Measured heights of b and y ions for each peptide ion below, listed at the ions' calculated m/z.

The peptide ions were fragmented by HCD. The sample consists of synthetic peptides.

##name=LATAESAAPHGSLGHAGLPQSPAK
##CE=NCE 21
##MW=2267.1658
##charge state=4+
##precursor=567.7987
# m/z | RelativeIntensity | assignment
185.13 | 262 | b2+
286.18 | 48 | b3+
357.21 | 12 | b4+
486.26 | 24 | b5+
518.61 | 24 | y16+++
542.29 | 71 | y17+++
547.95 | 12 | b18+++
565.97 | 36 | y18+++
594.98 | 119 | y19+++
627.35 | 48 | y6+
632.32 | 36 | b14++
637.99 | 226 | y20+++
644.33 | 12 | b7+
661.67 | 202 | y21+++
695.36 | 1000 | y22+++
719.03 | 202 | y23+++
777.41 | 60 | y16++
797.45 | 24 | y8+
812.93 | 24 | y17++
848.45 | 12 | y18++
891.97 | 24 | y19++
956.49 | 12 | y20++

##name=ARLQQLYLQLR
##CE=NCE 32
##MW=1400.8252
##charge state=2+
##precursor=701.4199
# m/z | RelativeIntensity | assignment
175.12 | 1000 | y1+
228.15 | 200 | b2+
288.20 | 120 | y2+
341.23 | 110 | b3+
355.72 | 80 | b6++
416.26 | 180 | y3+
437.25 | 140 | b7++
469.29 | 100 | b4+
493.79 | 70 | b8++
529.35 | 170 | y4+
597.35 | 100 | b5+
665.90 | 40 | y10++
692.41 | 550 | y5+
710.43 | 250 | b6+
805.49 | 350 | y6+
873.49 | 390 | b7+
933.55 | 350 | y7+
986.58 | 340 | b8+
1061.61 | 220 | y8+
1114.64 | 370 | b9+
1174.69 | 360 | y9+
1227.72 | 190 | b10+

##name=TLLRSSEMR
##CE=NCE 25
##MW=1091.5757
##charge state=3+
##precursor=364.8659
# m/z | RelativeIntensity | assignment
175.12 | 30 | y1+
215.14 | 40 | b2+
306.16 | 100 | y2+
383.19 | 40 | y6++
439.73 | 1000 | y7++
496.27 | 330 | y8++
609.27 | 30 | y5+

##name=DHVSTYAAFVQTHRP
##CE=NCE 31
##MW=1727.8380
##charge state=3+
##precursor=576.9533
# m/z | RelativeIntensity | assignment
253.09 | 1000 | b2+
255.64 | 84 | y4++
319.67 | 48 | y5++
352.16 | 398 | b3+
369.21 | 108 | y6++
387.67 | 72 | b7++
423.19 | 96 | b8++
439.19 | 72 | b4+
442.74 | 145 | y7++
478.26 | 84 | y8++
510.28 | 458 | y4+
513.78 | 72 | y9++
540.24 | 60 | b5+
595.31 | 108 | y10++
638.34 | 626 | y5+
645.83 | 133 | y11++
689.35 | 518 | y12++
703.30 | 84 | b6+
737.41 | 374 | y6+
738.88 | 458 | y13++
774.34 | 217 | b7+
845.38 | 337 | b8+
884.47 | 265 | y7+
955.51 | 157 | y8+
992.45 | 133 | b9+
1026.55 | 60 | y9+

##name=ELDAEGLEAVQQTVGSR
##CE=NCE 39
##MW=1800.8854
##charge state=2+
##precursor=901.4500
# m/z | RelativeIntensity | assignment
175.12 | 360 | y1+
243.13 | 190 | b2+
262.15 | 100 | y2+
319.17 | 500 | y3+
358.16 | 290 | b3+
418.24 | 270 | y4+
429.20 | 130 | b4+
519.29 | 340 | y5+
558.24 | 30 | b5+
615.26 | 80 | b6+
647.35 | 330 | y6+
728.35 | 30 | b7+
775.41 | 700 | y7+
874.47 | 580 | y8+
945.51 | 990 | y9+
1074.55 | 1000 | y10+
1187.64 | 280 | y11+
1244.66 | 980 | y12+
1373.70 | 280 | y13+
1444.74 | 130 | y14+
1559.77 | 100 | y15+

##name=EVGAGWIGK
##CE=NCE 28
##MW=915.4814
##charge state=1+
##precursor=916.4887
# m/z | RelativeIntensity | assignment
147.11 | 40 | y1+
204.13 | 220 | y2+
286.14 | 50 | b3+
317.22 | 650 | y3+
357.18 | 100 | b4+
414.20 | 190 | b5+
503.30 | 370 | y4+
560.32 | 520 | y5+
600.28 | 1000 | b6+
631.36 | 200 | y6+
688.38 | 800 | y7+
713.36 | 740 | b7+
770.38 | 160 | b8+
787.45 | 170 | y8+

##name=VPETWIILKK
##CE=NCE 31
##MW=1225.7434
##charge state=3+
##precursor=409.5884
# m/z | RelativeIntensity | assignment
147.11 | 350 | y1+
197.13 | 200 | b2+
251.19 | 180 | y4++
275.21 | 560 | y2+
388.29 | 820 | y3+
427.22 | 80 | b4+
451.30 | 70 | y7++
501.38 | 1000 | y4+
564.34 | 550 | y9++
613.30 | 130 | b5+
614.46 | 350 | y5+
800.54 | 170 | y6+
901.59 | 340 | y7+
1030.63 | 160 | y8+

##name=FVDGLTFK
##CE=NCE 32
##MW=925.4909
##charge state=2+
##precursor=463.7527
# m/z | RelativeIntensity | assignment
147.11 | 110 | y1+
247.14 | 140 | b2+
294.18 | 280 | y2+
362.17 | 20 | b3+
395.23 | 250 | y3+
508.31 | 30 | y4+
565.33 | 270 | y5+
680.36 | 1000 | y6+
779.43 | 260 | y7+

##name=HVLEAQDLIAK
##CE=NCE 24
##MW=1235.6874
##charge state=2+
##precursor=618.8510
# m/z | RelativeIntensity | assignment
147.11 | 60 | y1+
218.15 | 150 | y2+
237.13 | 870 | b2+
331.23 | 40 | y3+
350.22 | 100 | b3+
397.20 | 20 | b7++
444.32 | 90 | y4+
453.74 | 50 | b8++
479.26 | 70 | b4+
510.28 | 40 | b9++
545.80 | 10 | b10++
550.30 | 40 | b5+
559.34 | 20 | y5+
678.36 | 20 | b6+
687.40 | 30 | y6+
758.44 | 90 | y7+
793.38 | 120 | b7+
887.48 | 150 | y8+
906.47 | 110 | b8+
1000.57 | 1000 | y9+
1019.55 | 120 | b9+
1090.59 | 70 | b10+
1099.64 | 160 | y10+